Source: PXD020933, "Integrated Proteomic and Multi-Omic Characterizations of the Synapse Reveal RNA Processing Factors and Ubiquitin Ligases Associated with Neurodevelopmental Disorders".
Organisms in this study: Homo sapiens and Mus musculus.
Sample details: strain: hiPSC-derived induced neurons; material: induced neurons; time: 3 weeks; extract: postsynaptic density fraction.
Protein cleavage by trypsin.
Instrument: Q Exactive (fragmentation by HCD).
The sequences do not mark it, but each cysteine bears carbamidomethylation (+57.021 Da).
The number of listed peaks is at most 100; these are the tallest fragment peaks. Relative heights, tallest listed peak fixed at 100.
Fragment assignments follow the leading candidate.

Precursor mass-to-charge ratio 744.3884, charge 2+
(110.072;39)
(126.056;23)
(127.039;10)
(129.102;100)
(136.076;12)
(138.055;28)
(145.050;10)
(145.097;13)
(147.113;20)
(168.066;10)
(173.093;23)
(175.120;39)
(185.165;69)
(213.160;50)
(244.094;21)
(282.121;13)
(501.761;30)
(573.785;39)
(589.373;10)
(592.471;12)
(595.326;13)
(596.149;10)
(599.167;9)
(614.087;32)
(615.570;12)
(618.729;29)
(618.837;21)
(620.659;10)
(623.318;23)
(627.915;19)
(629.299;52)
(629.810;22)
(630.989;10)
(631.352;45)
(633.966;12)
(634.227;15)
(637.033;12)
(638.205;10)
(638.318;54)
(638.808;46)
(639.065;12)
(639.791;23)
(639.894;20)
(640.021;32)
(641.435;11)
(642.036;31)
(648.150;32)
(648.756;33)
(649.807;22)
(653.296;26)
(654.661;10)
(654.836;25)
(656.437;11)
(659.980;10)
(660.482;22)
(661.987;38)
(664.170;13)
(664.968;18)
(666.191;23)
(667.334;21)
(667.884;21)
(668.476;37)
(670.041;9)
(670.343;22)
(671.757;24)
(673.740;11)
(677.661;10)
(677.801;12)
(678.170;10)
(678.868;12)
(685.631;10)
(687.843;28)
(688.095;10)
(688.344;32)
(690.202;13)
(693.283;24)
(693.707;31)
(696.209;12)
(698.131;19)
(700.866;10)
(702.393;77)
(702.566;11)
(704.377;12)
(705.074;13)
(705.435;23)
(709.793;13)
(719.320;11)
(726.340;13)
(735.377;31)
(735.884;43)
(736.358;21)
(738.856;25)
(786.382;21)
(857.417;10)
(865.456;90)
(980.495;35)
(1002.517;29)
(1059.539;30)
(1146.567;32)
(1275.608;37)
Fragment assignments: [(110.072, "immonium H"), (136.076, "immonium Y"), (175.120, "y(1)"), (185.165, "a(2)"), (213.160, "b(2)"), (282.121, "internal SGH"), (501.761, "y(8)^2"), (573.785, "y(10)^2"), (595.326, "a(6)"), (623.318, "b(6)"), (629.299, "y(11)-H2O^2"), (631.352, "y(5)"), (638.318, "y(11)^2"), (687.843, "y(12)^2"), (688.344, "y(12)^2 isotope"), (702.393, "y(6)"), (735.377, "precursor-H2O^2"), (735.884, "precursor-H2O^2 isotope"), (786.382, "b(7)"), (857.417, "b(8)"), (865.456, "y(7)"), (1002.517, "y(8)"), (1059.539, "y(9)"), (1146.567, "y(10)"), (1275.608, "y(11)")]
Rank 1: LVESGHYASQQIR (0.99)
Precursor error: +6.3 ppm
Intensity explained: 39%
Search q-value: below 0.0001
Taxon: Homo sapiens
Measured neutral mass: 1486.762 Da
Order not shown by the fragments: S9-I12